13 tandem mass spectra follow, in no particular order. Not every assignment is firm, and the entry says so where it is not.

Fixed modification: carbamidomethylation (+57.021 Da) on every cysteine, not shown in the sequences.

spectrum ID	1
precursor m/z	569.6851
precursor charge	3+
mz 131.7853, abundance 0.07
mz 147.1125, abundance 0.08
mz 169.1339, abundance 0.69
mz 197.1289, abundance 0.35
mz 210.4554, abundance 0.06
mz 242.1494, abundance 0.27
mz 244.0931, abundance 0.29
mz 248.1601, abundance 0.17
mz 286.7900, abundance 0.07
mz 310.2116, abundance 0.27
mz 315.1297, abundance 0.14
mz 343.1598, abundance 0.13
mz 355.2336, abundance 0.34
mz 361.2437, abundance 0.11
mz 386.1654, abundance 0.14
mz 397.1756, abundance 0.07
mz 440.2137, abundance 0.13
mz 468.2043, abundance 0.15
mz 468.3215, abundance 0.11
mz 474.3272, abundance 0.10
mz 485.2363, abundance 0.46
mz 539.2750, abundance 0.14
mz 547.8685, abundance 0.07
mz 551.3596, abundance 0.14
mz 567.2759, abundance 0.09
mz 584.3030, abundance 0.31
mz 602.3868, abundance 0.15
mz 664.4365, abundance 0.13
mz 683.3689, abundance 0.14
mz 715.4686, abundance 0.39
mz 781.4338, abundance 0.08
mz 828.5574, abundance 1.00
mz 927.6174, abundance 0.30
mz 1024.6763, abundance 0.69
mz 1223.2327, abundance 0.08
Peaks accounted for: 147.1125 is y1+ +K, 248.1601 is y2+ +T, 361.2437 is y3+ +L, 474.3272 is y4+ +L, 602.3868 is y5+ +Q, 715.4686 is y6+ +L, 828.5574 is y7+ +L, 927.6174 is y8+ +V, 1024.6763 is y9+ +P, 242.1494 is b3+ +VAA, 485.2363 is b5+ +NE, 584.3030 is b6+ +V, 683.3689 is b7+ +V, 468.2043 is b5-NH3+, 567.2759 is b6-NH3+, 169.1339 is internal VP-CO, 197.1289 is internal VP, 244.0931 is internal NE, 310.2116 is internal PVL, 315.1297 is internal ANE, 343.1598 is internal NEV, 355.2336 is internal LLQ, 386.1654 is internal AANE, 664.4365 is internal PVLLQL
Putative peptide: VAANEVVPVLLQLLTK (confident, 99%)
Formula: C79H139N19O22
Explained intensity: 87%
Order not shown by the fragments: V1-A3, N4-E5

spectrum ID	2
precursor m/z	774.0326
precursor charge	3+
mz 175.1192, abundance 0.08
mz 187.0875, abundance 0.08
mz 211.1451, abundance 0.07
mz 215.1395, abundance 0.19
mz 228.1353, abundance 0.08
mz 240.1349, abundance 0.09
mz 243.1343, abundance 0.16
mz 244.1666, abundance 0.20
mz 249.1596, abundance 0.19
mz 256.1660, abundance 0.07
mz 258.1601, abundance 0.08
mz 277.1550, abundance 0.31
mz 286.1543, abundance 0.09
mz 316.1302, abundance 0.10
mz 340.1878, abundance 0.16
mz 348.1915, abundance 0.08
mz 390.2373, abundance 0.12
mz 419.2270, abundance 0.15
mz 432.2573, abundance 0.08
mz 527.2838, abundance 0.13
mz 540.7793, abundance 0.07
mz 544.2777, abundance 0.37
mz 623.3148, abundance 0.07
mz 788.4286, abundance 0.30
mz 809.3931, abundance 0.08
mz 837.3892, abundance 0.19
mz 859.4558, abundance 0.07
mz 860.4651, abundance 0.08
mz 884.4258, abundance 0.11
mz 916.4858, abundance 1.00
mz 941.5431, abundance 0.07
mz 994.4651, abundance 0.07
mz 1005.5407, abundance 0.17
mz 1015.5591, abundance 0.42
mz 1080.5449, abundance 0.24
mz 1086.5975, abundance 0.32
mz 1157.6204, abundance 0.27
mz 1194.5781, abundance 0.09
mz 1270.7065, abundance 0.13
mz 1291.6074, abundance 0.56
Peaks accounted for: 175.1192 is y1+ +R, 623.3148 is y5+, 809.3931 is y6+ +W, 994.4651 is y8+ +GQ, 1291.6074 is y11+ +PAE, 286.1543 is b2+ +VW, 258.1601 is a2+
Putative peptide: VWEDLEEKPAEGQWTAFER (fairly confident, 90%)
Formula: C105H150N26O34
Explained intensity: 14%
Order not shown by the fragments: V1-W2, E3-K8, P9-E11, G12-Q13, T15-E18

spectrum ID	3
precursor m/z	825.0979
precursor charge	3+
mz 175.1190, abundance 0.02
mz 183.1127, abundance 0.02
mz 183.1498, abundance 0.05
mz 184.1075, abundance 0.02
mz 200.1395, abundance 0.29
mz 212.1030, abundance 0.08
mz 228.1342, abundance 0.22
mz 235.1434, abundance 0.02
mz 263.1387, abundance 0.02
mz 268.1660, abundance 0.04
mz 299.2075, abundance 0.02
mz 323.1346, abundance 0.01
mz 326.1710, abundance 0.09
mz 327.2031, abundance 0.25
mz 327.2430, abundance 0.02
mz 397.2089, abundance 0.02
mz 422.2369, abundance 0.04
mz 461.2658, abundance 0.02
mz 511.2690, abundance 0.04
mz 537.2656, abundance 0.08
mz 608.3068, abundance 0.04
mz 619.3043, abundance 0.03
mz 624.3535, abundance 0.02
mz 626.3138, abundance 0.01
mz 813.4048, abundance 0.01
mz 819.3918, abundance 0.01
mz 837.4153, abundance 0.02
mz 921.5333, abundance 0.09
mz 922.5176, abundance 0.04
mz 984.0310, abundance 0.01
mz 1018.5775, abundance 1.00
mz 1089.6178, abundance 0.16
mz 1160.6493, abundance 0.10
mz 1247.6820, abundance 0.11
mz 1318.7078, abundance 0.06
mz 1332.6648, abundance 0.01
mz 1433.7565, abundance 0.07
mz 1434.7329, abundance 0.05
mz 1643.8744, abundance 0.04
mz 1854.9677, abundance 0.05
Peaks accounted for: 175.1190 is y1+ +R, 511.2690 is y4+ +AQH, 624.3535 is y5+ +L, 921.5333 is y8+ +PSL, 461.2658 is y8++, 1018.5775 is y9+ +P, 1089.6178 is y10+ +A, 1160.6493 is y11+ +A, 1247.6820 is y12+ +S, 1318.7078 is y13+ +A, 1433.7565 is y14+ +D, 1643.8744 is y16+ +PI, 1854.9677 is y18+ +PN, 228.1342 is b2+ +NL, 327.2031 is b3+ +V, 619.3043 is b5+ +YE, 200.1395 is a2+, 299.2075 is a3+, 184.1075 is internal PN-CO, 212.1030 is internal PN, 235.1434 is internal VY-CO, 263.1387 is internal VY, 326.1710 is internal PID, 397.2089 is internal PIDA, 422.2369 is internal PNPI, 537.2656 is internal PNPID, 608.3068 is internal PNPIDA
Putative peptide: NLVYEPNPIDASAAPPSLLAQHR (confident, 99%)
Formula: C110H173N31O34
Explained intensity: 91%
Order not shown by the fragments: N1-L2, Y4-E5, P6-N7, P8-I9, P16-L18, A20-H22

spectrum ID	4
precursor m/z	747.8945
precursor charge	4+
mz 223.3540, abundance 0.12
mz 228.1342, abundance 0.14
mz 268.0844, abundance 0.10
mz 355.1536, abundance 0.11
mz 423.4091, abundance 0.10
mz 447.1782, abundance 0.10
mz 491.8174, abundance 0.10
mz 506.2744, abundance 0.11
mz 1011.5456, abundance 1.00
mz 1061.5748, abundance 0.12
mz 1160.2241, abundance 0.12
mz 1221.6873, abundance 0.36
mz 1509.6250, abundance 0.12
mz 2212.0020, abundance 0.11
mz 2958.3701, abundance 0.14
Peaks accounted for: 1011.5456 is y9+, 506.2744 is y9++, 1221.6873 is y11+ +PI, 228.1342 is b2+ +NL
Putative peptide: NLIEDIGDEGITADTPIPIPNVNEAVLR (tentative, 60%); alternatively another sequence or form (tentative, 40%)

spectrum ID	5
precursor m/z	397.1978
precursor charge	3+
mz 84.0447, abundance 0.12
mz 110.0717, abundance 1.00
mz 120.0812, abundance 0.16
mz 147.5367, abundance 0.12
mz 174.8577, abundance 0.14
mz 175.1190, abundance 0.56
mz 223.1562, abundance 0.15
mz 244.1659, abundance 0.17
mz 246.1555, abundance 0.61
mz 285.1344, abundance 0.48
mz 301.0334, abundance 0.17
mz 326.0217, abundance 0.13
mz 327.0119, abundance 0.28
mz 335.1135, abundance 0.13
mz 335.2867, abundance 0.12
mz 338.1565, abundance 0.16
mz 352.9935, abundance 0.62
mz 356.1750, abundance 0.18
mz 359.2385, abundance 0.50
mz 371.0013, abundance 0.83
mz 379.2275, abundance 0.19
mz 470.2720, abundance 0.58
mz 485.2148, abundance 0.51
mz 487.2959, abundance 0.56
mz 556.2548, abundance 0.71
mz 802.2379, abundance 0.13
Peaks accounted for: 175.1190 is y1+ +R, 246.1555 is y2+ +A, 359.2385 is y3+ +L, 487.2959 is y4+ +Q, 285.1344 is b2+ +HF, 356.1750 is b3+ +A, 485.2148 is b4+ +E, 556.2548 is b5+ +A, 470.2720 is y4-NH3+, 338.1565 is b3-H2O+, 84.0447 is imm E-H2O, 110.0717 is imm H, 120.0812 is imm F
Putative peptide: HFAEAM(ox)QLAR (confident, 99%)
Formula: C51H80N16O15S
Explained intensity: 66%
Order not shown by the fragments: H1-F2

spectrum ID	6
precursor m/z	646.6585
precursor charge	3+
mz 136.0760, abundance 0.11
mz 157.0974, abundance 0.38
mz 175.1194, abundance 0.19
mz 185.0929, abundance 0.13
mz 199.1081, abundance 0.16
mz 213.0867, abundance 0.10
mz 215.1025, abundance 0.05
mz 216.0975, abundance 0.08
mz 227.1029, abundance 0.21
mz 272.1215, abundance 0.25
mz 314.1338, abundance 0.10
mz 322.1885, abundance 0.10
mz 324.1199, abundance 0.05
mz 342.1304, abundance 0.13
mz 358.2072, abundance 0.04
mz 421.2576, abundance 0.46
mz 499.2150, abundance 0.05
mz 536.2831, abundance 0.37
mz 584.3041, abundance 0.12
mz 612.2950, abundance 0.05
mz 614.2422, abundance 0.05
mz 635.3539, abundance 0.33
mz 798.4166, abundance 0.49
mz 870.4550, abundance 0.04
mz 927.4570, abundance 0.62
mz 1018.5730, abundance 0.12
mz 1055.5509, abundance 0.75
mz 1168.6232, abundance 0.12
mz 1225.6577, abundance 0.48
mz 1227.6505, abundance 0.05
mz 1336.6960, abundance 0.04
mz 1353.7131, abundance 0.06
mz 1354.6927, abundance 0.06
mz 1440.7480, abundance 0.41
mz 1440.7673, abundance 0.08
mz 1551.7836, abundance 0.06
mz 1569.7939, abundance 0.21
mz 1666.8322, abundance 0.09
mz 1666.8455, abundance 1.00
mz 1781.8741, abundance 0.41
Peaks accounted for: 175.1194 is y1+ +R, 322.1885 is y2+ +F, 421.2576 is y3+ +V, 536.2831 is y4+ +D, 635.3539 is y5+ +V, 798.4166 is y6+ +Y, 927.4570 is y7+ +E, 1055.5509 is y8+ +K, 1225.6577 is y10+ +GI, 1353.7131 is y11+ +Q, 1440.7480 is y12+ +S, 1569.7939 is y13+ +E, 1666.8455 is y14+ +P, 1781.8741 is y15+ +D, 157.0974 is b2+ +GV, 272.1215 is b3+ +D, 1336.6960 is y11-NH3+, 1551.7836 is y13-H2O+, 185.0929 is internal DP-CO, 199.1081 is internal PE-CO, 213.0867 is internal DP, 215.1025 is internal VD, 216.0975 is internal SQ, 227.1029 is internal PE, 314.1338 is internal PES, 324.1199 is internal DPE-H2O, 342.1304 is internal DPE, 499.2150 is internal PESQG, 612.2950 is internal PESQGI, 136.0760 is imm Y
Putative peptide: GVDPESQGIKEYVDVFR (confident, 99%)
Formula: C86H132N22O29
Explained intensity: 91%
Order not shown by the fragments: G1-V2, G8-I9

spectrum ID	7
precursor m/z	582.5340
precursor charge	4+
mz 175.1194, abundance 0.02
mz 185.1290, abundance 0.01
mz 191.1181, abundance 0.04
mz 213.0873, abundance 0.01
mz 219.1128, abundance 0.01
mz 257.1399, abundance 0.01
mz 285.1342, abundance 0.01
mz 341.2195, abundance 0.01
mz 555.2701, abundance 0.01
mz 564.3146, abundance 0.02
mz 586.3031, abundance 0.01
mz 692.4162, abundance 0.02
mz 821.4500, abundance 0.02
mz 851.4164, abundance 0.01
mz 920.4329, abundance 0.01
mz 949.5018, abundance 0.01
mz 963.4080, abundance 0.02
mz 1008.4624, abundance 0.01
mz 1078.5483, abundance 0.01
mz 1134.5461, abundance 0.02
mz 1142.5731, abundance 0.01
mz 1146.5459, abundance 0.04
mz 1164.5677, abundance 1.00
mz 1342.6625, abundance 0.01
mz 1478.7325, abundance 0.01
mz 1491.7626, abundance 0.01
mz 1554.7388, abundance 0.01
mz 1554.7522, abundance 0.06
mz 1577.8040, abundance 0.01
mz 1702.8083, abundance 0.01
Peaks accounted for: 175.1194 is y1+ +R, 564.3146 is y4+ +EFL, 692.4162 is y5+ +K, 821.4500 is y6+ +E, 949.5018 is y7+ +Q, 1078.5483 is y8+ +E, 1342.6625 is y10+ +YT, 1554.7388 is y12+ +PD, 851.4164 is y13++ +F, 219.1128 is b2+ +AF, 191.1181 is a2+
Putative peptide: AFAAQHFPDYTEQEKEFLR (fairly confident, 90%)
Formula: C107H151N27O32
Explained intensity: 13%
Order not shown by the fragments: A1-F2, A3-H6, P8-D9, Y10-T11, E16-L18

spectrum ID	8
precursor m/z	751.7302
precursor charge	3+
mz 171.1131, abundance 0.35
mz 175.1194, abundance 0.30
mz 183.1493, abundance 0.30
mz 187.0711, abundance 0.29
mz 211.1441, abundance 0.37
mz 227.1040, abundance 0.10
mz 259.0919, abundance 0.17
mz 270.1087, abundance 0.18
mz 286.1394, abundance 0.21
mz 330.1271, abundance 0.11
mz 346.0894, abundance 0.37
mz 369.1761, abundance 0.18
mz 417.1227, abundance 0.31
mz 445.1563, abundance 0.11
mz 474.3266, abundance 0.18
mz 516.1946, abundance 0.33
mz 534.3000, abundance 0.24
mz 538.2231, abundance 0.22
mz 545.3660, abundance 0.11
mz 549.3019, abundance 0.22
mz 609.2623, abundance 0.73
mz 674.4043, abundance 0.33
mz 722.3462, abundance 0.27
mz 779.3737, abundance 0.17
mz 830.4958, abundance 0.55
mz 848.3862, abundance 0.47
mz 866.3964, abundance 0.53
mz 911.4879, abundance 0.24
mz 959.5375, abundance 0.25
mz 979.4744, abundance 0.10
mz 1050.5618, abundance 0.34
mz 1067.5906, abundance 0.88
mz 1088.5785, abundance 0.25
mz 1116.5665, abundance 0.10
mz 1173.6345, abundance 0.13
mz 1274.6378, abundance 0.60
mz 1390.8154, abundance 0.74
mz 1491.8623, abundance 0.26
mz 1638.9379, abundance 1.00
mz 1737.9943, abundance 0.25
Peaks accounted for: 175.1194 is y1+ +R, 1067.5906 is y10+, 534.3000 is y10++, 1390.8154 is y13+ +PII, 1491.8623 is y14+ +T, 1638.9379 is y15+ +F, 1737.9943 is y16+ +V, 171.1131 is b2+ +VA, 286.1394 is b3+ +D, 516.1946 is b5+ +DD, 1050.5618 is y10-NH3+, 330.1271 is internal DDV, 346.0894 is internal DDD, 417.1227 is internal ADDD, 445.1563 is internal DDDV
Putative peptide: VADDDVFTPIIPAETAVPARR (fairly confident, 90%)
Formula: C100H161N27O32
Explained intensity: 45%
Order not shown by the fragments: V1-A2, P9-I11, P12-R20

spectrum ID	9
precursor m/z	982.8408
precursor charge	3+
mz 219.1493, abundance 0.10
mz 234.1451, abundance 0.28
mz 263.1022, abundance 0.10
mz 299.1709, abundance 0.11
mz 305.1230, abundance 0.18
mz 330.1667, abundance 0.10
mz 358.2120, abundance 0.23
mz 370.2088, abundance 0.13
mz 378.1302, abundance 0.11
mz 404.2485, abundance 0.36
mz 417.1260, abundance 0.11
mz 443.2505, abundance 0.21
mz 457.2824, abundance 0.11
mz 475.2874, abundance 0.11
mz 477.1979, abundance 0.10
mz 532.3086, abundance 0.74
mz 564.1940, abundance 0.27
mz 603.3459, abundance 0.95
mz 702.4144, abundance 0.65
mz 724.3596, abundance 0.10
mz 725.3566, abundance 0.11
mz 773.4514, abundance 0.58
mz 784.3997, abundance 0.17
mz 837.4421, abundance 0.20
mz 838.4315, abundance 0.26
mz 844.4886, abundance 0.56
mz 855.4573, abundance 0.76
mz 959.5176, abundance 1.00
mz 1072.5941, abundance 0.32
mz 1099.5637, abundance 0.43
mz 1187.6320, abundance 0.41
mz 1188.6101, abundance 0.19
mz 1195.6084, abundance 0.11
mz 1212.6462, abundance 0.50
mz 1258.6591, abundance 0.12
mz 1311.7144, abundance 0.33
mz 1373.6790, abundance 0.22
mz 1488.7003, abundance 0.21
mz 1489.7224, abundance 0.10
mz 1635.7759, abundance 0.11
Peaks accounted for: 234.1451 is y2+ +SK, 404.2485 is y4+ +VA, 475.2874 is y5+ +A, 532.3086 is y6+ +G, 603.3459 is y7+ +A, 702.4144 is y8+ +V, 773.4514 is y9+ +A, 844.4886 is y10+ +A, 959.5176 is y11+ +D, 1072.5941 is y12+ +L, 1187.6320 is y13+ +D, 1258.6591 is y14+ +A, 1373.6790 is y15+ +D, 1488.7003 is y16+ +D, 1635.7759 is y17+ +F, 443.2505 is b4+, 855.4573 is b9+, 1099.5637 is b11+ +PF, 1212.6462 is b12+ +I, 1311.7144 is b13+ +V, 457.2824 is y5-H2O+, 837.4421 is b9-H2O+, 838.4315 is b9-NH3+, 263.1022 is internal FD, 299.1709 is internal AVAG, 330.1667 is internal SLE, 358.2120 is internal PFI, 378.1302 is internal FDD, 417.1260 is internal DDAD, 477.1979 is internal VFDD
Putative peptide: LSLELGGNAPFIVFDDADLDAAVAGAVASK (confident, 99%)
Formula: C132H208N32O44
Explained intensity: 87%
Order not shown by the fragments: L1-E4, L5-A9, P10-F11, V27-A28, S29-K30

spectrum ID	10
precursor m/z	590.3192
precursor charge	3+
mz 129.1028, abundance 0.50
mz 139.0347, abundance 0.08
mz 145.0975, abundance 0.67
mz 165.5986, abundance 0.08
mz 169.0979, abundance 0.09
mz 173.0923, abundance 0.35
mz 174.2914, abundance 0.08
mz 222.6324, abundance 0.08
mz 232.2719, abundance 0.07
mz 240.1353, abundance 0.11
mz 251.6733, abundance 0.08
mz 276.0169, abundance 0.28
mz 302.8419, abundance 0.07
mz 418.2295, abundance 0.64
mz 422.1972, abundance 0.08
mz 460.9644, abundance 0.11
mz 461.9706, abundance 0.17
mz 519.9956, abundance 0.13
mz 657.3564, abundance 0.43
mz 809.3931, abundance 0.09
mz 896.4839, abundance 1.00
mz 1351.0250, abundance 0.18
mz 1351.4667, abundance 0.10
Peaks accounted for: 418.2295 is y4+, 657.3564 is y7+ +PAA, 896.4839 is y10+ +PAA, 173.0923 is b2+ +TA, 129.1028 is y1-H2O+, 145.0975 is a2+, 169.0979 is internal PA, 240.1353 is internal PAA
Putative peptide: TASSDIAVKPAAPAAPSSK (tentative, 60%); alternatively another sequence or form (tentative, 40%)

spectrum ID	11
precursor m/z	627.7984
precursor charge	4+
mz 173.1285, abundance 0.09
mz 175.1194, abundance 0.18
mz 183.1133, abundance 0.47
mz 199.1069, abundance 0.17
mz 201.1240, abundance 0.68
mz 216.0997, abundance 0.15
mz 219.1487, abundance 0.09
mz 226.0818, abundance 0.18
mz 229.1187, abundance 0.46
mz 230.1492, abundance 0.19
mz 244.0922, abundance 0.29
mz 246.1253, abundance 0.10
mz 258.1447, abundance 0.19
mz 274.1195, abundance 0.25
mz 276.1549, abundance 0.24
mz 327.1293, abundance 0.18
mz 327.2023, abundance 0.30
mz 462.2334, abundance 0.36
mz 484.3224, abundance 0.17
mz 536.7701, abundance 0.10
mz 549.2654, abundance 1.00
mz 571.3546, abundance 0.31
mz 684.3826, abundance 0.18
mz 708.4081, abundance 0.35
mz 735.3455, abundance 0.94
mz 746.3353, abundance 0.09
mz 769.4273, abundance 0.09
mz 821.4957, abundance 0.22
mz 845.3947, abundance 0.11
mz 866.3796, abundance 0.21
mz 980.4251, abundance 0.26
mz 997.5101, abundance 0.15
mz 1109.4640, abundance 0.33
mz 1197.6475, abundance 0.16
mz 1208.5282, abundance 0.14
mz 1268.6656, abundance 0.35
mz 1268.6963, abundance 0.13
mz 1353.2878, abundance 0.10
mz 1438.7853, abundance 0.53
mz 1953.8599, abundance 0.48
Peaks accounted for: 276.1549 is y2+ +EK, 462.2334 is y3+ +W, 549.2654 is y4+ +S, 735.3455 is y5+ +W, 866.3796 is y6+ +M, 980.4251 is y7+ +N, 1109.4640 is y8+ +E, 1208.5282 is y9+ +V, 1953.8599 is y15+, 229.1187 is b2+ +LD, 258.1447 is y2-H2O+, 201.1240 is a2+, 199.1069 is internal PT, 226.0818 is internal EN-H2O, 230.1492 is internal TK, 244.0922 is internal EN, 274.1195 is internal WS, 327.2023 is internal PTK, 746.3353 is internal PEDKEF
Putative peptide: LDPTKPEDKEFVENMWSWEK (confident, 99%)
Formula: C114H166N26O36S
Explained intensity: 62%
Order not shown by the fragments: L1-D2, P3-K5, P6-F11, E19-K20

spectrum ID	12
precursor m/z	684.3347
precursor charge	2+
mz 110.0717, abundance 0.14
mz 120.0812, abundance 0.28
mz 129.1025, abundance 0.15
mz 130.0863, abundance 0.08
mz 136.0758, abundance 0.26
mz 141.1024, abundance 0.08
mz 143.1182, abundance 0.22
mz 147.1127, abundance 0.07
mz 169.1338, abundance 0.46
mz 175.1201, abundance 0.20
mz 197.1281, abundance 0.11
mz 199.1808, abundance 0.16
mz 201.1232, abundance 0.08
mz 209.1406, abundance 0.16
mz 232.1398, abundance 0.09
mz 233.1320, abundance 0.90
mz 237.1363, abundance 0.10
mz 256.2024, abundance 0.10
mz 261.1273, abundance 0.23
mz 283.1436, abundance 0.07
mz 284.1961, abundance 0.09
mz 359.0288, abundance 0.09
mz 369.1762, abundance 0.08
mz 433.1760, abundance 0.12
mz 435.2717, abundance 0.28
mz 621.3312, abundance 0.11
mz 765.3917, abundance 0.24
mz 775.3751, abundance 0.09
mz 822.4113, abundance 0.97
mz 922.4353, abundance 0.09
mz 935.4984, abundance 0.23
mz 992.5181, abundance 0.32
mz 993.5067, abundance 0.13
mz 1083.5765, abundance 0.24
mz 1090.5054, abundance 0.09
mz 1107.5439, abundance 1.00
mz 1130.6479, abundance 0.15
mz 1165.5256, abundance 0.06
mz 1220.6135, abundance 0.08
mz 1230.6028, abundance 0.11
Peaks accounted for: 147.1127 is y1+ +K, 992.5181 is y8+, 1107.5439 is y9+ +D, 261.1273 is b2+ +M(ox)L, 129.1025 is y1-H2O+, 130.0863 is y1-NH3+, 197.1281 is b2-CH4SO+, 233.1320 is a2+, 120.0812 is imm F
Putative peptide: M(ox)LDAEFDRLNK (fairly confident, 90%)
Formula: C58H94N16O20S
Explained intensity: 37%
Order not shown by the fragments: M1-L2, A4-N10

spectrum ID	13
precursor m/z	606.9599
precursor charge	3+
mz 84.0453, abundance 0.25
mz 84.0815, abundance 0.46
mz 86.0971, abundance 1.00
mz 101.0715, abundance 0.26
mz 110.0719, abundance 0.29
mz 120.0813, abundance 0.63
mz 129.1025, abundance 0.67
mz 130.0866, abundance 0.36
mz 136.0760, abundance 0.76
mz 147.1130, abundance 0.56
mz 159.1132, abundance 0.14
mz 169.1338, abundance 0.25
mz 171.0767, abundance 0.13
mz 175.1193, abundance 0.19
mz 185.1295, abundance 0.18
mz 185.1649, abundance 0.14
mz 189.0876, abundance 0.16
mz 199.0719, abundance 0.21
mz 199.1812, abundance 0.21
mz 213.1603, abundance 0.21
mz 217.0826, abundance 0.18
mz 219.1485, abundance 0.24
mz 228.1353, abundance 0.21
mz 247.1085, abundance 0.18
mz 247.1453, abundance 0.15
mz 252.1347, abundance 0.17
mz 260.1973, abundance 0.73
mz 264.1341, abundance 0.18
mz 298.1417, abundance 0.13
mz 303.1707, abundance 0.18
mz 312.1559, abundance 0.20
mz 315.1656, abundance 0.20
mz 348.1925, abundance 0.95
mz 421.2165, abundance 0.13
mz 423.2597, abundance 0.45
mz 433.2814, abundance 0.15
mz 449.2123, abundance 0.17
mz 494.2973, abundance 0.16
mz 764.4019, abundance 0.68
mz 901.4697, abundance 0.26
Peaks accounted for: 147.1130 is y1+ +K, 260.1973 is y2+ +L, 764.4019 is y6+, 901.4697 is y7+ +H, 217.0826 is b2+ +ES, 129.1025 is y1-H2O+, 130.0866 is y1-NH3+, 199.0719 is b2-H2O+, 298.1417 is b3-H2O+, 189.0876 is a2+, 228.1353 is internal VQ, 312.1559 is internal PVD, 315.1656 is internal SVQ, 449.2123 is internal PVDH, 84.0453 is imm E-H2O, 84.0815 is imm K-NH3, 86.0971 is imm L/I, 101.0715 is imm Q, 110.0719 is imm H, 120.0813 is imm F, 136.0760 is imm Y
Putative peptide: ESVQYPVDHPEMFLK (fairly confident, 90%)
Formula: C83H123N19O25S
Explained intensity: 66%
Order not shown by the fragments: E1-S2, V3-D8, P10-F13

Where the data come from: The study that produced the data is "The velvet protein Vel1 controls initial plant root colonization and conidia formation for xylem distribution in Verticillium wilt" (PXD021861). Species: Verticillium dahliae JR2. The protease here was trypsin. What were the spectra measured on? Q Exactive HF. Peaks come from MaxQuant's processed lists, in which most multiply charged fragments are given as 1+.